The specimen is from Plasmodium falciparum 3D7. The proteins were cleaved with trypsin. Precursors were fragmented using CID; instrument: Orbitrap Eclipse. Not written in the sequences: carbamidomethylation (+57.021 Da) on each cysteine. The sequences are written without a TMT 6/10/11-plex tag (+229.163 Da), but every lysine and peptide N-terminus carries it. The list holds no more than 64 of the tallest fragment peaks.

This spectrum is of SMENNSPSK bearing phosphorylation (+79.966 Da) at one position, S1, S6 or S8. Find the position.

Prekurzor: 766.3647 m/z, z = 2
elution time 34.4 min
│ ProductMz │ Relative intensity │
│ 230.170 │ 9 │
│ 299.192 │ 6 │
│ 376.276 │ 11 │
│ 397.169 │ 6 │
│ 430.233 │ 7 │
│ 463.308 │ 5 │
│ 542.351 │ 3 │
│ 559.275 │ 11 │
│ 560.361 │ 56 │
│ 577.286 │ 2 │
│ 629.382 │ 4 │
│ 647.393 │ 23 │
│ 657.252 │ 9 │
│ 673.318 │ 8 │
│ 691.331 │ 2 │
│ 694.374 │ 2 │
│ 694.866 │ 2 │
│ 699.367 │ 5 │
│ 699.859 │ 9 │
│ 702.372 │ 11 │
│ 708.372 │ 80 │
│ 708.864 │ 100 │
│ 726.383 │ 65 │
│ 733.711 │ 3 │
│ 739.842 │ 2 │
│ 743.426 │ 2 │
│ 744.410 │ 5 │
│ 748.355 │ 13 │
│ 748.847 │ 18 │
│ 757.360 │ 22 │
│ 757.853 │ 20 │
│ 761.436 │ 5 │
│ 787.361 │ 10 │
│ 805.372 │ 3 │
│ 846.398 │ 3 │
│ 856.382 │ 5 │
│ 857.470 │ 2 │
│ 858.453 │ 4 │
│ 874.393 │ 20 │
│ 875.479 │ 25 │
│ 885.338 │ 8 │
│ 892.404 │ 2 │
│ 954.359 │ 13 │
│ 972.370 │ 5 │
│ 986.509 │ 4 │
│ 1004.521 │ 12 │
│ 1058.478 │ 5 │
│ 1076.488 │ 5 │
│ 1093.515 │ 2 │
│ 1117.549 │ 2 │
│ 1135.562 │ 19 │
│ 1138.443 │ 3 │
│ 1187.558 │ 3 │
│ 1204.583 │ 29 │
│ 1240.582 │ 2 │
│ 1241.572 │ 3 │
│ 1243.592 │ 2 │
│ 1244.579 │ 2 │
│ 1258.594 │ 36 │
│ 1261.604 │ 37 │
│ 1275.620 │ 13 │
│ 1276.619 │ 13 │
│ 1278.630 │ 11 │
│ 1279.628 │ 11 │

Site = S1; peptide = S[+79.9663]MENNSPSK. S1 accounts for y4 at 647.393, y6 at 875.479 and y8 at 1135.562, which S6 cannot do. When tested against y3 at 560.361, y4 at 647.393 and y6 at 875.479, the placement at S1 holds and the placement at S8 does not.

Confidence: 99%
Fragment matches:
| m/z | ion |
|---|---|
| 230.170 | cleaved tag |
| 376.276 | y1 |
| 397.169 | b1 |
| 430.233 | b2-H3PO4 |
| 463.308 | y2 |
| 542.351 | y3-H2O |
| 559.275 | b3-H3PO4 |
| 560.361 | y3 |
| 629.382 | y4-H2O |
| 647.393 | y4 |
| 657.252 | b3 |
| 673.318 | b4-H3PO4 |
| 743.426 | y5-H2O |
| 744.410 | y5-NH3 |
| 757.360 | precursor-H2O++ |
| 757.853 | precursor-NH3++ |
| 761.436 | y5 |
| 787.361 | b5-H3PO4 |
| 857.470 | y6-H2O |
| 858.453 | y6-NH3 |
| 874.393 | b6-H3PO4 |
| 875.479 | y6 |
| 885.338 | b5 |
| 954.359 | b6-H2O |
| 972.370 | b6 |
| 986.509 | y7-H2O |
| 1004.521 | y7 |
| 1058.478 | b8-H3PO4 |
| 1117.549 | y8-H2O |
| 1135.562 | y8 |
| 1138.443 | b8-H2O |